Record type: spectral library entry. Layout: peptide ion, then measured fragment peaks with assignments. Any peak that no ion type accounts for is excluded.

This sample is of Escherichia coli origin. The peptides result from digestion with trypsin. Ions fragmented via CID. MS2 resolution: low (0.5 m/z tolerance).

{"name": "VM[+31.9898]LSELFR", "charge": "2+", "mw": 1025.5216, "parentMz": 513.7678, "msms": [[175.06,5,"y1"],[235.12,12,"a2"],[263.13,40,"b2"],[322.20,9,"y2"],[376.18,12,"b3"],[435.27,7,"y3"],[463.19,6,"b4"],[505.24,34,"precursor-H2O^2+"],[564.24,9,"y4"],[651.31,32,"y5"],[652.34,11,"y5 iso1"],[705.36,9,"b6"],[764.40,100,"y6"],[765.40,34,"y6 iso1"],[852.41,7,"b7"],[927.45,10,"y7"],[928.46,5,"y7 iso1"]]}
Confidence: strong, 90%

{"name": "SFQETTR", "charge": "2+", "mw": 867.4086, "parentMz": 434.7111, "msms": [[175.16,6,"y1"],[207.12,48,"a2"],[235.09,30,"b2"],[258.15,2,"y2-H2O"],[276.12,5,"y2"],[308.80,17,"y5-H2O^2+"],[317.78,47,"y5^2+"],[360.15,10,"y3-NH3"],[361.03,2,"y3-NH3 iso1"],[363.10,9,"b3"],[377.19,13,"y3"],[378.12,2,"y3 iso1"],[425.53,32,"precursor-H2O^2+"],[492.15,6,"b4"],[506.22,40,"y4"],[507.22,11,"y4 iso1"],[575.31,2,"b5-H2O"],[593.30,3,"b5"],[616.26,3,"y5-H2O"],[634.28,100,"y5"],[635.29,30,"y5 iso1"]]}
Confidence: very strong, 99%

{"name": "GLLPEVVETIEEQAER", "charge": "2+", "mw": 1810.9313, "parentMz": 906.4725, "msms": [[375.09,4,"y3"],[503.31,5,"y4"],[609.33,6,"b6"],[632.24,12,"y5"],[708.42,8,"b7"],[761.35,19,"y6"],[762.33,5,"y6 iso1"],[765.03,100,"y13^2+"],[821.58,14,"y14^2+"],[837.47,9,"b8"],[856.34,3,"y7-H2O"],[874.23,11,"y7"],[875.18,7,"y7 iso1"],[897.29,12,"precursor-H2O^2+"],[938.46,6,"b9"],[975.50,11,"y8"],[976.49,4,"y8 iso1"],[1033.62,6,"b10-H2O"],[1051.54,7,"b10"],[1104.54,18,"y9"],[1105.57,6,"y9 iso1"],[1162.56,4,"b11-H2O"],[1180.55,6,"b11"],[1181.62,4,"b11 iso1"],[1203.60,15,"y10"],[1204.58,5,"y10 iso1"],[1302.65,5,"y11"],[1309.71,5,"b12"],[1437.83,5,"b13"],[1508.84,5,"b14"],[1528.75,9,"y13"],[1529.77,3,"y13 iso1"],[1637.92,4,"b15"]]}
Confidence: very strong, 99%

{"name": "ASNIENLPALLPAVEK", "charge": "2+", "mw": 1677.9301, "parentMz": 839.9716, "msms": [[375.21,2,"y3"],[543.31,35,"y5"],[544.37,6,"y5 iso1"],[612.26,4,"b6-NH3"],[629.27,2,"b6"],[656.35,19,"y6"],[657.36,4,"y6 iso1"],[724.33,8,"b7-H2O"],[725.33,25,"b7-NH3"],[726.26,8,"b7-NH3 iso1"],[742.38,32,"b7"],[743.32,8,"b7 iso1"],[761.07,3,"y14^2+"],[769.43,3,"y7"],[822.34,6,"b8-NH3"],[831.05,9,"precursor-H2O^2+"],[937.57,100,"y9"],[938.56,24,"y9 iso1"],[1005.60,2,"b10-H2O"],[1006.59,5,"b10-NH3"],[1007.44,2,"b10-NH3 iso1"],[1023.56,13,"b10"],[1024.47,4,"b10 iso1"],[1050.69,8,"y10"],[1119.59,10,"b11-NH3"],[1120.71,4,"b11-NH3 iso1"],[1136.60,23,"b11"],[1137.58,8,"b11 iso1"],[1164.74,10,"y11"],[1165.74,4,"y11 iso1"],[1293.77,11,"y12"],[1294.79,3,"y12 iso1"],[1403.82,3,"b14"],[1404.87,3,"b14 iso1"]]}
Confidence: very strong, 99%